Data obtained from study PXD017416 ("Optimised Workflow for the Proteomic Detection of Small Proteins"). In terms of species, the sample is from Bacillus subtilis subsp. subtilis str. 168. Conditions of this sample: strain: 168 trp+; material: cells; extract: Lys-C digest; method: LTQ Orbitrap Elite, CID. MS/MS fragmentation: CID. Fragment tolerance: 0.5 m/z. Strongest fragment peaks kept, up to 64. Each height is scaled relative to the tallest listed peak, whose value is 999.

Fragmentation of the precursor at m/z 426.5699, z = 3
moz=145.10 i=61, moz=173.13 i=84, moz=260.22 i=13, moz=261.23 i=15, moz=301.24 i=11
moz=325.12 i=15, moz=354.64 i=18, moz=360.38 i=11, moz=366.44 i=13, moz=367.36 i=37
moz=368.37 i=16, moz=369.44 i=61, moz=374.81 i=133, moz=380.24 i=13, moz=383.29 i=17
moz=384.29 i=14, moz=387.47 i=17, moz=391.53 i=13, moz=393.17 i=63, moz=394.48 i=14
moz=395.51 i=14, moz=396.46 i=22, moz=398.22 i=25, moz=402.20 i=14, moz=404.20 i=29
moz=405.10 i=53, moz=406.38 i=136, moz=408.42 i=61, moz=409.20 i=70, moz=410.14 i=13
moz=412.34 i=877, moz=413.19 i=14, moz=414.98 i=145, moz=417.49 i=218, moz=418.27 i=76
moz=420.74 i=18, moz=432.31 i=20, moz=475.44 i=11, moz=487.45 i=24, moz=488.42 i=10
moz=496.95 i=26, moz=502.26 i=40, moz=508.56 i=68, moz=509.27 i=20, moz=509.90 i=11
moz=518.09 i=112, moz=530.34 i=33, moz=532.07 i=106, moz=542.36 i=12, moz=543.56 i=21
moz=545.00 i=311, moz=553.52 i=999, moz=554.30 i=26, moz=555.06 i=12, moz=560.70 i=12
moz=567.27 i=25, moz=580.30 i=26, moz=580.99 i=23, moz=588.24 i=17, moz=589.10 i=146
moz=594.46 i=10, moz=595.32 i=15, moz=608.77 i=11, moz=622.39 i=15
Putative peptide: TAAK[+43.0058]DVFQARK
Estimated confidence: 0.85
Alternatives: another sequence or form, probability 0.15
Modifications: carbamylation on K4
Chemical formula: C55H92N18O17
Intensity explained: 36%
Bonds covered: 6 of 10
Taxon: Bacillus subtilis
Measured neutral mass: 1276.688 Da
Identified fragments:
moz=145.10 i=61 id=a2, moz=173.13 i=84 id=b2, moz=260.22 i=13 id=n/a, moz=261.23 i=15 id=n/a, moz=301.24 i=11 id=n/a
moz=325.12 i=15 id=n/a, moz=354.64 i=18 id=n/a, moz=360.38 i=11 id=n/a, moz=366.44 i=13 id=n/a, moz=367.36 i=37 id=n/a
moz=368.37 i=16 id=n/a, moz=369.44 i=61 id=n/a, moz=374.81 i=133 id=y6^2, moz=380.24 i=13 id=n/a, moz=383.29 i=17 id=n/a
moz=384.29 i=14 id=n/a, moz=387.47 i=17 id=n/a, moz=391.53 i=13 id=n/a, moz=393.17 i=63 id=n/a, moz=394.48 i=14 id=n/a
moz=395.51 i=14 id=n/a, moz=396.46 i=22 id=n/a, moz=398.22 i=25 id=b4-NH3, moz=402.20 i=14 id=n/a, moz=404.20 i=29 id=n/a
moz=405.10 i=53 id=n/a, moz=406.38 i=136 id=n/a, moz=408.42 i=61 id=n/a, moz=409.20 i=70 id=n/a, moz=410.14 i=13 id=n/a
moz=412.34 i=877 id=n/a, moz=413.19 i=14 id=n/a, moz=414.98 i=145 id=n/a, moz=417.49 i=218 id=n/a, moz=418.27 i=76 id=n/a
moz=420.74 i=18 id=n/a, moz=432.31 i=20 id=y7^2, moz=475.44 i=11 id=n/a, moz=487.45 i=24 id=n/a, moz=488.42 i=10 id=n/a
moz=496.95 i=26 id=n/a, moz=502.26 i=40 id=y4, moz=508.56 i=68 id=n/a, moz=509.27 i=20 id=n/a, moz=509.90 i=11 id=n/a
moz=518.09 i=112 id=y8^2, moz=530.34 i=33 id=b5, moz=532.07 i=106 id=n/a, moz=542.36 i=12 id=n/a, moz=543.56 i=21 id=n/a
moz=545.00 i=311 id=n/a, moz=553.52 i=999 id=y9^2, moz=554.30 i=26 id=n/a, moz=555.06 i=12 id=n/a, moz=560.70 i=12 id=n/a
moz=567.27 i=25 id=n/a, moz=580.30 i=26 id=n/a, moz=580.99 i=23 id=n/a, moz=588.24 i=17 id=n/a, moz=589.10 i=146 id=y10^2
moz=594.46 i=10 id=n/a, moz=595.32 i=15 id=n/a, moz=608.77 i=11 id=n/a, moz=622.39 i=15 id=n/a